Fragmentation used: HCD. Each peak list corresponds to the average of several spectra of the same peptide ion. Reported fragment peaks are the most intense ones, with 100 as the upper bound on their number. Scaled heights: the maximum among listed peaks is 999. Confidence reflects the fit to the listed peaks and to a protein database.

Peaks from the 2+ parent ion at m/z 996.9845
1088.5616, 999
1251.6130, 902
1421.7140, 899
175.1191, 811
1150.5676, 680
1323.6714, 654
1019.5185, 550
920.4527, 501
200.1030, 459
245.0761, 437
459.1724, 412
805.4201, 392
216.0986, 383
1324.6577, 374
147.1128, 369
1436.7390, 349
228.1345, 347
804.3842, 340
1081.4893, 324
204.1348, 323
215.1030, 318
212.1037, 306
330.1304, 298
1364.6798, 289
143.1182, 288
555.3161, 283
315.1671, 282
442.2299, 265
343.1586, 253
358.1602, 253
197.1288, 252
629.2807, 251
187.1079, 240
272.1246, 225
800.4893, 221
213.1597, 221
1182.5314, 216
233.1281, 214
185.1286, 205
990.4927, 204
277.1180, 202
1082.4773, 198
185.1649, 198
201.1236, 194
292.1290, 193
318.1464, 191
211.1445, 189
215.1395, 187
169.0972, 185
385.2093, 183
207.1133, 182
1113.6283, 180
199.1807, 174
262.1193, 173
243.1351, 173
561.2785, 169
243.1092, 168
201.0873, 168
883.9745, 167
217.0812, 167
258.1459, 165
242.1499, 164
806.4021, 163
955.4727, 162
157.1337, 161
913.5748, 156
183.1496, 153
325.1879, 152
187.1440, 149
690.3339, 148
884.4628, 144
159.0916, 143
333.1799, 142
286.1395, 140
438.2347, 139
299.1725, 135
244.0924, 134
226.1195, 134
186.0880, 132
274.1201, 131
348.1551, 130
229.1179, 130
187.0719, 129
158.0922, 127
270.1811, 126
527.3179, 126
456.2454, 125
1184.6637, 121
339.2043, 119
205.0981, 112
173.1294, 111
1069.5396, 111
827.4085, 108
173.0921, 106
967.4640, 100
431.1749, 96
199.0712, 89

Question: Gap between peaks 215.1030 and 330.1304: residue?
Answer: They sit 115.0274 apart, and that matches aspartate (D) (residue mass 115.0269).

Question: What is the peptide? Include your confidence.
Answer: DVDELGLTMVDESGLMLR - confident, 99%

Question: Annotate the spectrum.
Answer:
y1 175.1191
y7 805.4201
y8 920.4527
y9 1019.5185
y10 1150.5676
y11 1251.6130
y12 1364.6798
y13 1421.7140
b2 215.1030
b3 330.1304
b4 459.1724
b6 629.2807
y1-NH3 158.0922
a2 187.1079
a4 431.1749
internal SGL 258.1459
internal DEL 358.1602

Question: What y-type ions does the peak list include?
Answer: y1, y7, y8, y9, y10, y11, y12 and y13.